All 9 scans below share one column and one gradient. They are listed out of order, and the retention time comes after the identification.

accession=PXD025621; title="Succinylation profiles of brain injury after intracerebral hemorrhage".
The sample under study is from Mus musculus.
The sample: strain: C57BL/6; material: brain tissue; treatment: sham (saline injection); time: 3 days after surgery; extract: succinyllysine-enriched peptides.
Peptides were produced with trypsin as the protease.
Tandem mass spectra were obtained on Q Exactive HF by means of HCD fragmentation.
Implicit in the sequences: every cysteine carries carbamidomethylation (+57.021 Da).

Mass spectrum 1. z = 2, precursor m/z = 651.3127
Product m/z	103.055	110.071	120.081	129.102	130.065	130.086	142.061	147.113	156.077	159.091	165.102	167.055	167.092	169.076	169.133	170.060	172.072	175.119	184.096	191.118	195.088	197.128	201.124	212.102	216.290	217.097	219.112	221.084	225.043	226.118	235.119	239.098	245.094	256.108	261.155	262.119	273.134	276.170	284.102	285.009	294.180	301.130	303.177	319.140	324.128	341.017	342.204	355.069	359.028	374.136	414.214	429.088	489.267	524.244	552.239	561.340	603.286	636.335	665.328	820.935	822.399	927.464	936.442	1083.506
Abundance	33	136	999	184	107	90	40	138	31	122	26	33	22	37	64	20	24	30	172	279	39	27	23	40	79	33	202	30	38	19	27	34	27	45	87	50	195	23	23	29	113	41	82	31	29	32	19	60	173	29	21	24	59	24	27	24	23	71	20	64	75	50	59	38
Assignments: 120.081 is imm(F) | 129.102 is y_1-H2O | 130.086 is y_1-NH3 | 147.113 is y_1 | 172.072 is int NG | 191.118 is a_2 | 219.112 is b_2 | 261.155 is y_2 | 262.119 is int FN | 319.140 is int FNG | 489.267 is y_3 | 636.335 is y_4 | 822.399 is y_6 | 936.442 is y_7 | 1083.506 is y_8
Match: FAFNGEFK[+100.0160]NK - near certain, 99%
tR = 25.3 min

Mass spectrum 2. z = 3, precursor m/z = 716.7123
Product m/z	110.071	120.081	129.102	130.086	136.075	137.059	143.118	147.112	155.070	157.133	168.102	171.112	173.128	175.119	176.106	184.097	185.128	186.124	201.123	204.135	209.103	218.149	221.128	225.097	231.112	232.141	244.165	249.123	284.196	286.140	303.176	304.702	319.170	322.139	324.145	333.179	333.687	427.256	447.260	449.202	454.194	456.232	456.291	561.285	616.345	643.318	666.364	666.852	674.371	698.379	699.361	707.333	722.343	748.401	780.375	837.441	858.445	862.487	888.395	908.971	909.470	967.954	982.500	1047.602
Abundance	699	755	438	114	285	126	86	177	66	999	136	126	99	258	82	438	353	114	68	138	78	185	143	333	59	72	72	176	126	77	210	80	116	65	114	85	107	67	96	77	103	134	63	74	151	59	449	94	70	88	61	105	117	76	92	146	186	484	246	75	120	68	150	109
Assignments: 110.071 is imm(H) | 120.081 is imm(F) | 136.075 is imm(Y) | 157.133 is a_2 | 175.119 is y_1 | 185.128 is b_2 | 186.124 is int GK | 221.128 is int FT-CO | 231.112 is int FT-H2O | 249.123 is int FT | 286.140 is int GK[+100.0160] | 319.170 is y_3 | 322.139 is int TGY | 333.687 is y_6²⁺ | 449.202 is int YGK[+100.0160] | 456.232 is y_4 | 666.364 is y_6 | 748.401 is y_13²⁺ | 858.445 is y_15²⁺ | 862.487 is y_8 | 908.971 is y_16²⁺ | 909.470 is y_16²⁺ isotope | 982.500 is y_17²⁺ | 1047.602 is y_10
Match: AIFTGYYGK[+100.0160]GKPVPIHGSR - very likely, 90%; or AIFTGYYGKGK[+100.0160]PVPIHGSR - long shot, 5%
tR = 22.1 min

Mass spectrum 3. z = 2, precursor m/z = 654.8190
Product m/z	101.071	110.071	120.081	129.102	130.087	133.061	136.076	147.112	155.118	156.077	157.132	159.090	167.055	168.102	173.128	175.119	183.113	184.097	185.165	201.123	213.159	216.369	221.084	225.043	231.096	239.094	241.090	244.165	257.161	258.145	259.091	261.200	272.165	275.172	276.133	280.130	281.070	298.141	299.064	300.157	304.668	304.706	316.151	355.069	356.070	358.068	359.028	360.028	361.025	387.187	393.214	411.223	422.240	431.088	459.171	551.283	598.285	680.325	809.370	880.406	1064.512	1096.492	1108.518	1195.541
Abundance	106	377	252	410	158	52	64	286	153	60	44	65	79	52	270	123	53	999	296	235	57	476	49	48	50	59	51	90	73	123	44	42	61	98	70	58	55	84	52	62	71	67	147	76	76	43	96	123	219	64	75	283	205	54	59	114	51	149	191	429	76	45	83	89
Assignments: 101.071 is imm(Q) | 120.081 is imm(F) | 129.102 is y_1-H2O | 130.087 is y_1-NH3 | 147.112 is y_1 | 173.128 is a_2 | 183.113 is b_2-H2O | 201.123 is b_2 | 257.161 is y_2-H2O | 258.145 is y_2-NH3 | 275.172 is y_2 | 387.187 is int SK[+100.0160]A | 411.223 is b_3-H2O | 422.240 is y_3 | 459.171 is int AEEE | 551.283 is y_4 | 598.285 is y_9²⁺ | 680.325 is y_5 | 809.370 is y_6 | 880.406 is y_7 | 1108.518 is y_8 | 1195.541 is y_9
Match: ISK[+100.0160]AEEEFQK - near certain, 99%
tR = 11.4 min

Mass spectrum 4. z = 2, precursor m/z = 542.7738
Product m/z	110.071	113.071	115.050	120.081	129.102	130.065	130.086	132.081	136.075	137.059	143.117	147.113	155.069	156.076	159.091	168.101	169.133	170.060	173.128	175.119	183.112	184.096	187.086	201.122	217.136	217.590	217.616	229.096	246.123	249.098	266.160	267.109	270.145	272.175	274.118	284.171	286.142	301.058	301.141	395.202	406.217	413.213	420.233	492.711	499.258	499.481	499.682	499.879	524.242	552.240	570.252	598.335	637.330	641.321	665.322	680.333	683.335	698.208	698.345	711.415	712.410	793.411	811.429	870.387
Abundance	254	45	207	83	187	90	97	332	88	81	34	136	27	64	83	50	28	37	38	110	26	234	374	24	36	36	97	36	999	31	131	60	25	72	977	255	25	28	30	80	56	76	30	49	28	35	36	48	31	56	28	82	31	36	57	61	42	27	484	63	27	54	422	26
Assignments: 110.071 is imm(H) | 129.102 is y_1-H2O | 130.086 is y_1-NH3 | 147.113 is y_1 | 159.091 is imm(W) | 246.123 is a_2 | 249.098 is int EH-H2O | 266.160 is y_2-H2O | 267.109 is int EH | 274.118 is b_2 | 284.171 is y_2 | 395.202 is y_3-H2O | 406.217 is y_6²⁺ | 413.213 is y_3 | 499.258 is y_7²⁺ | 552.240 is int GK[+100.0160]EH | 641.321 is y_4 | 680.333 is y_5-H2O | 698.345 is y_5 | 793.411 is y_6-H2O | 811.429 is y_6
Match: SWIGK[+100.0160]EHK - near certain, 99%
tR = 8.8 min

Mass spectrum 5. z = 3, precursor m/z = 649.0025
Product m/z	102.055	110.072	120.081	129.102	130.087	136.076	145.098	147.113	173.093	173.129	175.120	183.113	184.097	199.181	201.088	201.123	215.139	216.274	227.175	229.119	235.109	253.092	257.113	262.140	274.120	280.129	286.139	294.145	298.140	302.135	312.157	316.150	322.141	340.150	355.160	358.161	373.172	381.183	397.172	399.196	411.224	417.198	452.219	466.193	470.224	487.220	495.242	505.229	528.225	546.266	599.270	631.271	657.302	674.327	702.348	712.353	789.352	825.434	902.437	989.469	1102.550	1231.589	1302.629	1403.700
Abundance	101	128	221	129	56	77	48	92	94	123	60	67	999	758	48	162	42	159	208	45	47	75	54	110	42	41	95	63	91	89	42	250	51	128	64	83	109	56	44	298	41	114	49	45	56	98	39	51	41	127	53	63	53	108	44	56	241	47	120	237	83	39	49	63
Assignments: 102.055 is imm(E) | 110.072 is imm(H) | 120.081 is imm(F) | 129.102 is y_1-H2O | 130.087 is y_1-NH3 | 145.098 is int TA-CO | 147.113 is y_1 | 173.093 is int TA | 173.129 is int LS-CO | 183.113 is int LS-H2O | 199.181 is a_2 | 201.088 is int AE | 201.123 is int LS | 227.175 is b_2 | 229.119 is int LD | 253.092 is int HD | 262.140 is y_2 | 298.140 is int SK[+100.0160]-H2O | 302.135 is int TAE | 316.150 is int SK[+100.0160] | 381.183 is y_3-H2O | 399.196 is y_3 | 417.198 is int SK[+100.0160]T | 495.242 is y_8²⁺ | 546.266 is y_4 | 657.302 is y_5-NH3 | 674.327 is y_5 | 702.348 is y_12²⁺ | 789.352 is y_6 | 825.434 is b_7-H2O | 902.437 is y_7 | 989.469 is y_8 | 1102.550 is y_9 | 1231.589 is y_10 | 1302.629 is y_11
Match: LLSK[+100.0160]TAELSLDQFHDK - near certain, 99%
tR = 31.4 min

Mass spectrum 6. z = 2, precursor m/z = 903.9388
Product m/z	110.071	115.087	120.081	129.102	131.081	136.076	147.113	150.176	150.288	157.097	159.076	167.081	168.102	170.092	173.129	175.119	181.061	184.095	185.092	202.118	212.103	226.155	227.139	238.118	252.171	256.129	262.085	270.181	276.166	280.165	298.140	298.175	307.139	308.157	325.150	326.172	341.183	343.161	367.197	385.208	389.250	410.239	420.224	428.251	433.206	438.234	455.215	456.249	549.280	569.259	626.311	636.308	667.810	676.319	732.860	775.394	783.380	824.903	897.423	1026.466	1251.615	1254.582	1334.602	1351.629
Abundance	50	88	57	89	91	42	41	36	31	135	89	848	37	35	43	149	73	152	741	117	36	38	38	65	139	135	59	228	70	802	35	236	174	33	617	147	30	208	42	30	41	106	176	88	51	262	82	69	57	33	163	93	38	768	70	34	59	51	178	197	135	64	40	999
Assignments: 120.081 is imm(F) | 131.081 is a_2 | 157.097 is int PS-CO | 159.076 is b_2 | 167.081 is int PS-H2O | 175.119 is y_1 | 185.092 is int PS | 238.118 is b_3-H2O | 256.129 is b_3 | 276.166 is y_2 | 280.165 is int PSI-H2O | 298.175 is int PSI | 325.150 is b_4-H2O | 326.172 is int PK[+100.0160] | 343.161 is b_4 | 389.250 is y_3 | 428.251 is a_5 | 438.234 is b_5-H2O | 455.215 is int PK[+100.0160]E | 456.249 is b_5 | 549.280 is y_4 | 569.259 is int PK[+100.0160]EN | 636.308 is y_5 | 667.810 is y_10-NH3²⁺ | 676.319 is y_10²⁺ | 732.860 is y_11²⁺ | 783.380 is y_6 | 824.903 is y_13²⁺ | 897.423 is y_7 | 1026.466 is y_8 | 1254.582 is y_9 | 1334.602 is y_10-NH3 | 1351.629 is y_10
Match: SAPSIPK[+100.0160]ENFSCLTR - near certain, 99%
tR = 30.9 min

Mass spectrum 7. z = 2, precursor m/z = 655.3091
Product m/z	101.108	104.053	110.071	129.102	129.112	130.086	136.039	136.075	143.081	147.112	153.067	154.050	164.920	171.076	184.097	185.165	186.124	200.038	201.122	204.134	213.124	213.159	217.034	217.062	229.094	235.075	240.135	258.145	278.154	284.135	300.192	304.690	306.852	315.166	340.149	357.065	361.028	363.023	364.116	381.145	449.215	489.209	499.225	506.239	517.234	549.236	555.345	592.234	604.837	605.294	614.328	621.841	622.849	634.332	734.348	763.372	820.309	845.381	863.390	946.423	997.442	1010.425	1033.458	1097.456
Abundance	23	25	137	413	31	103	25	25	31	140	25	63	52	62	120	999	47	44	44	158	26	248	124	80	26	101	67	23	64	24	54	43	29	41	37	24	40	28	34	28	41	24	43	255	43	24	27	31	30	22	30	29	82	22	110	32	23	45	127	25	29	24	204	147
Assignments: 101.108 is imm(K) | 104.053 is imm(M) | 129.102 is y_1-H2O | 130.086 is y_1-NH3 | 147.112 is y_1 | 185.165 is a_2 | 201.122 is int IS | 213.159 is b_2 | 217.062 is int SM[+15.9949]-H2O | 229.094 is int GGN | 235.075 is int SM[+15.9949] | 278.154 is y_2 | 300.192 is b_3 | 364.116 is int SM[+15.9949]E | 449.215 is y_4 | 489.209 is y_5-NH3 | 506.239 is y_5 | 517.234 is y_9-CH4SO²⁺ | 549.236 is y_9²⁺ | 734.348 is y_6 | 845.381 is y_7-H2O | 863.390 is y_7 | 946.423 is y_8-CH4SO | 1010.425 is y_8 | 1033.458 is y_9-CH4SO | 1097.456 is y_9
Match: VISM[+15.9949]EK[+100.0160]GGNMK - near certain, 99%
tR = 7.3 min

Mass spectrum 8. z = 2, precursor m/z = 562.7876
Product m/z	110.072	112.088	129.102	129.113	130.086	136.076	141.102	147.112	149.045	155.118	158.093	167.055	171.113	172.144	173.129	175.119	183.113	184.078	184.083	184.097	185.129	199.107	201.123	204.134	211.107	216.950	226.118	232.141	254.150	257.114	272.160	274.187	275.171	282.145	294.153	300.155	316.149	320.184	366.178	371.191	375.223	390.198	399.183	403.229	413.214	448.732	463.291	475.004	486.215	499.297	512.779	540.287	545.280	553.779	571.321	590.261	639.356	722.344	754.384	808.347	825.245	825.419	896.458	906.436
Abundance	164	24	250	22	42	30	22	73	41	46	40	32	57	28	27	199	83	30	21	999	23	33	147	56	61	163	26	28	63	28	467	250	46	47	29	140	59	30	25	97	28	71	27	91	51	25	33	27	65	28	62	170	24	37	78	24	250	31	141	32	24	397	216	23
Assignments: 110.072 is imm(H) | 112.088 is imm(R-NH3) | 129.113 is imm(R) | 158.093 is y_1-NH3 | 175.119 is y_1 | 201.123 is a_1 | 272.160 is a_2 | 274.187 is y_2 | 282.145 is b_2-H2O | 300.155 is b_2 | 320.184 is y_5²⁺ | 366.178 is int VHE | 371.191 is b_3 | 403.229 is y_3 | 413.214 is y_7²⁺ | 448.732 is y_8²⁺ | 486.215 is b_4 | 540.287 is y_4 | 553.779 is p-H2O²⁺ | 639.356 is y_5 | 722.344 is b_6 | 754.384 is y_6 | 825.419 is y_7 | 896.458 is y_8
Match: K[+100.0160]AADVHEVR - near certain, 99%
tR = 5.0 min

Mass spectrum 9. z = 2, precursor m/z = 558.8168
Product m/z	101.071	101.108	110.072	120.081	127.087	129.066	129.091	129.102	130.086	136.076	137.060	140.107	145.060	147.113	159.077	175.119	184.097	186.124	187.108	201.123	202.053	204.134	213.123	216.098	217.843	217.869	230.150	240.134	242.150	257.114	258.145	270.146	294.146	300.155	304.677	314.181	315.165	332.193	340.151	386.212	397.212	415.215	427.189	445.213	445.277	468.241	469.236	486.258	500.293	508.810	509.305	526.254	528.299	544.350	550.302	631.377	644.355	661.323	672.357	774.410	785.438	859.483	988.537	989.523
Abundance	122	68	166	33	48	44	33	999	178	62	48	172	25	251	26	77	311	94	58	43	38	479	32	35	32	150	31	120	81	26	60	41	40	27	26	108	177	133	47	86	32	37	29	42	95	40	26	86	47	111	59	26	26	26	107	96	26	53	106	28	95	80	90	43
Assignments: 101.071 is imm(Q) | 101.108 is a_1 | 129.102 is y_1-H2O | 130.086 is y_1-NH3 | 147.113 is y_1 | 186.124 is y_2-H2O | 187.108 is y_2-NH3 | 204.134 is y_2 | 230.150 is a_2 | 240.134 is b_2-H2O | 258.145 is b_2 | 314.181 is y_3-H2O | 315.165 is y_3-NH3 | 332.193 is y_3 | 445.277 is y_4 | 468.241 is b_3-H2O | 486.258 is b_3 | 528.299 is int K[+100.0160]SVL | 544.350 is y_5 | 550.302 is p-NH3²⁺ | 631.377 is y_6 | 672.357 is b_5 | 785.438 is b_6 | 859.483 is y_7 | 988.537 is y_8
Match: KEK[+100.0160]SVLQGK - near certain, 99%
tR = 5.6 min